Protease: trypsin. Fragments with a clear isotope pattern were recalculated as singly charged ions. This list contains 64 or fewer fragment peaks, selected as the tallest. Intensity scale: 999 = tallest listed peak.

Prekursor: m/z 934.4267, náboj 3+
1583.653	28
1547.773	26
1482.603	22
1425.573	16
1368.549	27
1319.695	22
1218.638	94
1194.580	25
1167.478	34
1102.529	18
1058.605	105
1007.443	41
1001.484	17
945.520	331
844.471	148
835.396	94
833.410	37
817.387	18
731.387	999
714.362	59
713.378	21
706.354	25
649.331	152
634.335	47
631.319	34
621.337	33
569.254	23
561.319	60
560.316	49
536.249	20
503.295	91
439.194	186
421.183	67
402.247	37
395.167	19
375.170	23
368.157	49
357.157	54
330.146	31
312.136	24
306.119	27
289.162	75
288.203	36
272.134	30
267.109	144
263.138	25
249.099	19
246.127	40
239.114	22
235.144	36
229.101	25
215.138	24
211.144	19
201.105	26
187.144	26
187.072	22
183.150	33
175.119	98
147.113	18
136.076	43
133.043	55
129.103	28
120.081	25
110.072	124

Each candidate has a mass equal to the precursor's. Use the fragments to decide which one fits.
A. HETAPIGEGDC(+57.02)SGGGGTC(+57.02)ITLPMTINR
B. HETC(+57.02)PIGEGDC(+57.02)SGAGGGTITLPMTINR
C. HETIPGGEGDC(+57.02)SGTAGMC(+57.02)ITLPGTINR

A, namely HETAPIGEGDC(+57.02)SGGGGTC(+57.02)ITLPMTINR. Matched b and y ion counts: 25 for A, 11 for B and 7 for C.

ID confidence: 99%
Fragment assignments: y1 = 175.12 | y2 = 289.16 | y3 = 402.25 | y4 = 503.30 | y5 = 634.34 | y6 = 731.39 | y7 = 844.47 | y8 = 945.52 | y9 = 1058.61 | y10 = 1218.64 | y11 = 1319.70 | y15 = 1547.77 | b2 = 267.11 | b3 = 368.16 | b4 = 439.19 | b5 = 536.25 | b6 = 649.33 | b7 = 706.35 | b8 = 835.40 | b10 = 1007.44 | b11 = 1167.48 | b14 = 1368.55 | b15 = 1425.57 | b16 = 1482.60 | b17 = 1583.65 | y2-NH3 = 272.13 | y6-H2O = 713.38 | y6-NH3 = 714.36 | b2-H2O = 249.10 | b4-H2O = 421.18 | b6-H2O = 631.32 | b8-H2O = 817.39 | a2 = 239.11 | a6 = 621.34 | internal-PI-CO = 183.15 | internal-GE = 187.07 | internal-IT-CO = 187.14 | internal-PM-CO = 201.11 | internal-PI = 211.14 | internal-IT = 215.14 | internal-PM = 229.10 | internal-TC(+57.02)I = 375.17 | internal-PIGEGD = 569.25 | imm(H) = 110.07 | imm(C(cam)) = 133.04